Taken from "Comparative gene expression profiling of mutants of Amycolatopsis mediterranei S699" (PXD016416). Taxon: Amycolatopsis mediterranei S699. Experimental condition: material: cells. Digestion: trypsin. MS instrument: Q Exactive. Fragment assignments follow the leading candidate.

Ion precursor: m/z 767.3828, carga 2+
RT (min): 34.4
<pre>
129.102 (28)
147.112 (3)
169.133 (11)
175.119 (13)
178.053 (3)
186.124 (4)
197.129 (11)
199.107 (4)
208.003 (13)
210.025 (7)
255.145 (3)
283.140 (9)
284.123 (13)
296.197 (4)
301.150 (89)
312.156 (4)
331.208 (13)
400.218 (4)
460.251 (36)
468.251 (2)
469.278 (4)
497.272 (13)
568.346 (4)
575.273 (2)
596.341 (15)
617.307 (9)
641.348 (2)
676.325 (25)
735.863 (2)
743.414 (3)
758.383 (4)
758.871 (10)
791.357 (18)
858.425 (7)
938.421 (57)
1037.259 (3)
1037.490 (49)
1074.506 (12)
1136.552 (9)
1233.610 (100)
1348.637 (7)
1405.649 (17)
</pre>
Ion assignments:
  169.133 PV-CO internal
  175.119 y1
  186.124 b2
  197.129 PV internal
  283.140 b3-H2O
  284.123 b3-NH3
  296.197 PVV internal
  301.150 b3
  312.156 DPV internal
  331.208 y3
  460.251 y4
  469.278 a5
  497.272 b5
  568.346 a6
  575.273 y5
  596.341 b6
  617.307 y11^2
  676.325 y6
  743.414 b7
  758.871 precursor-NH3^2
  791.357 y7
  938.421 y8
  1037.490 y9
  1074.506 b10
  1136.552 y10
  1233.610 y11
  1348.637 y12
  1405.649 y13
Best candidate: KGDPVVFDTDEGVR
Confidence: confident
Modified residues: none
Explained intensity: 87%
Bonds covered: 12 of 13
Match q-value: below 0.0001
Species: Amycolatopsis mediterranei
Order not shown by the fragments: G12-V13